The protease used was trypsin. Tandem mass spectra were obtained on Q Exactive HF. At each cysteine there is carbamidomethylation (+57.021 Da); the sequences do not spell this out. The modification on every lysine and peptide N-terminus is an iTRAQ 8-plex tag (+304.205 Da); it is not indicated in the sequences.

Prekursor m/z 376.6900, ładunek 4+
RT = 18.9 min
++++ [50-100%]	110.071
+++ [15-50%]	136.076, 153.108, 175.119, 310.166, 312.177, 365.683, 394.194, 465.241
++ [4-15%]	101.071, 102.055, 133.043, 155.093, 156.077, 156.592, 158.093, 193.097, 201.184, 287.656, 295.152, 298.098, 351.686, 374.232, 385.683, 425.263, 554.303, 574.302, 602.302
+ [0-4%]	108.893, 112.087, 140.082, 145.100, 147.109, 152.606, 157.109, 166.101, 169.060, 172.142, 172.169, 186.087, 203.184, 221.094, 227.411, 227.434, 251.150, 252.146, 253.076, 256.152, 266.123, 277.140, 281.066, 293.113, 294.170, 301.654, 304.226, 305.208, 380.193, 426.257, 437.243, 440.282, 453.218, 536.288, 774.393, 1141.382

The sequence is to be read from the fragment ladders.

The neutral mass of the precursor (m/z 376.6900, 4+) is 1502.731 Da.

The y series is read from the C-terminus and starts from water plus a proton (19.018):
y1 175.119: +156.101 = R
y2 312.177: +137.058 = H
y3 425.263: +113.086 = L/I
y4 554.303: +129.040 = E
y6 774.393: +220.090 = maybe G + Y; order not shown
Taking the last y ion from MH+ leaves 729.35 = a stretch that the mass alone does not identify

Starting from a proton (1.007), the b series reads from the N-terminus:
b1 465.241: +464.234 = C(+57.02) with the terminal +304.21
b2 602.302: +137.061 = H

Joining the ladders at b 602.302 and y 774.393: 128.05 = Q

That gives CHQ{220.090}ELHR; these steps do not settle the rest. L is written for L/I.

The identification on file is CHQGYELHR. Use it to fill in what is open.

- GY: calculated 220.085, observed 220.090
The peptide's calculated mass is 1502.736 Da.

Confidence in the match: 99%
Peak identities:
  101.071 immonium Q
  102.055 immonium E
  110.071 immonium H
  112.087 immonium R-NH3
  133.043 immonium C(cam)
  136.076 immonium Y
  156.592 y2++
  157.109 y1-H2O+
  158.093 y1-NH3+
  175.119 y1+
  186.087 internal QG
  251.150 internal LH
  266.123 internal HQ
  293.113 internal YE
  295.152 y2-NH3+
  301.654 b2++
  312.177 y2+
  365.683 b3++
  380.193 internal ELH
  385.683 b4-NH3++
  394.194 b4++
  425.263 y3+
  437.243 a1+
  465.241 b1+
  536.288 y4-H2O+
  554.303 y4+
  574.302 a2+
  602.302 b2+
  774.393 y6+